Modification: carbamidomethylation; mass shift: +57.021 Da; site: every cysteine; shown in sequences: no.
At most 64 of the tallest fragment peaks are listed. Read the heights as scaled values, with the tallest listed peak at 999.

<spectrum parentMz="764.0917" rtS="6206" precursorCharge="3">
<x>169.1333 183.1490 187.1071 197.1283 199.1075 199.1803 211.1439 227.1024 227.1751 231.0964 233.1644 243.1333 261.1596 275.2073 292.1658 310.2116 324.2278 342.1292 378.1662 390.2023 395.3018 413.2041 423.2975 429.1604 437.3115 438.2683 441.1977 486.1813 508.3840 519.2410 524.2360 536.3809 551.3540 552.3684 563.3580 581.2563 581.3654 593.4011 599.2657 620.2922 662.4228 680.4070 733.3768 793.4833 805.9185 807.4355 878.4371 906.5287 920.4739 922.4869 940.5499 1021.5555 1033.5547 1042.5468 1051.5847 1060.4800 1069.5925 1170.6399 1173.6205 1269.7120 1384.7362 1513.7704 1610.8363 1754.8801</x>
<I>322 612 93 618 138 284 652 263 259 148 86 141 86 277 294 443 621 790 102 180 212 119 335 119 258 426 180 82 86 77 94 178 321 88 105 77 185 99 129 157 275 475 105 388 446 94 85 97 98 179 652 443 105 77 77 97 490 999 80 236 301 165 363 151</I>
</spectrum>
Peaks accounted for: 275.2073 (y2); 438.2683 (y3); 551.3540 (y4); 793.4833 (y6); 940.5499 (y7); 1069.5925 (y8); 1170.6399 (y9); 1269.7120 (y10); 1384.7362 (y11); 1513.7704 (y12); 805.9185 (y13 2+); 1754.8801 (y15); 197.1283 (b2); 310.2116 (b3); 423.2975 (b4); 536.3809 (b5); 593.4011 (b6); 906.5287 (b9); 1021.5555 (b10); 1051.5847 (y8-H2O); 662.4228 (b7-H2O); 169.1333 (a2); 395.3018 (a4); 508.3840 (a5); 183.1490 (internal PI-CO); 199.1075 (internal PE-CO); 199.1803 (internal II-CO); 211.1439 (internal PI); 227.1024 (internal PE); 227.1751 (internal II); 231.0964 (internal TE); 233.1644 (internal FL-CO); 243.1333 (internal LE); 261.1596 (internal FL); 292.1658 (internal YK); 324.2278 (internal PII); 342.1292 (internal PED); 378.1662 (internal TEF); 390.2023 (internal EFL); 429.1604 (internal SPED); 437.3115 (internal PIIL); 441.1977 (internal PEDV); 519.2410 (internal EFLE); 581.3654 (internal PIILGS)
Proposed peptide: VPIILGSPEDVTEFLEIYKK (confidence 99%)
Modifications: none
Formula: C108H172N22O32
Calculated monoisotopic mass: 2289.2508 Da
Precursor error: +1.1 ppm
Backbone bonds with an ion: 16 of 19
Measured neutral mass: 2289.253 Da

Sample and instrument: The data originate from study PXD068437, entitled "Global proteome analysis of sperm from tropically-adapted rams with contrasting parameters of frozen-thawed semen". Sample: Ovis aries. The proteins underwent trypsin digestion. For these measurements the instrument was Q Exactive Plus.